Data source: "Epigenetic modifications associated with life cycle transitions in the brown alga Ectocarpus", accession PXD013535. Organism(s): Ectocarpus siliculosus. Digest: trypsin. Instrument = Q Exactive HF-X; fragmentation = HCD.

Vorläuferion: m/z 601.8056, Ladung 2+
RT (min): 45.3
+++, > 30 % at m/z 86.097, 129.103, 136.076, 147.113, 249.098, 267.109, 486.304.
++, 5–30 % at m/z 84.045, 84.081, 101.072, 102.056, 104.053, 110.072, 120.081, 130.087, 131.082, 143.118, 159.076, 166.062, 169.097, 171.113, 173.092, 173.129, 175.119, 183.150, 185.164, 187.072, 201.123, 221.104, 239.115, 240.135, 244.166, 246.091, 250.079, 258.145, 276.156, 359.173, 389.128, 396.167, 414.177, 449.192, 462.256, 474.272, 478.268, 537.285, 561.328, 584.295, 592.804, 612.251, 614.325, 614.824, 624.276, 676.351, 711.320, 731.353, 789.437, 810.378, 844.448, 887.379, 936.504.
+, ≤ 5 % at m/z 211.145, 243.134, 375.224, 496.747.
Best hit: EHFLDVSVEK
Conf.: 99%
Share of listed intensity explained: 55%
Backbone bonds with an ion: 9 of 9
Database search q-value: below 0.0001
Source protein: Signal peptide peptidase (signal, D8LBW2)
Stretches of unproven order: none
Peaks accounted for:
m/z 84.045: imm E-H2O
m/z 84.081: imm K-NH3
m/z 86.097: imm L/I
m/z 102.056: a1
m/z 110.072: imm H
m/z 120.081: imm F
m/z 129.103: y1-H2O
m/z 130.087: y1-NH3
m/z 147.113: y1
m/z 239.115: a2
m/z 249.098: b2-H2O
m/z 258.145: y2-H2O
m/z 267.109: b2
m/z 276.156: y2
m/z 375.224: y3
m/z 396.167: b3-H2O
m/z 414.177: b3
m/z 462.256: y4
m/z 537.285: y9++
m/z 561.328: y5
m/z 592.804: precursor-H2O++
m/z 624.276: b5-H2O
m/z 676.351: y6
m/z 789.437: y7
m/z 810.378: b7-H2O
m/z 936.504: y8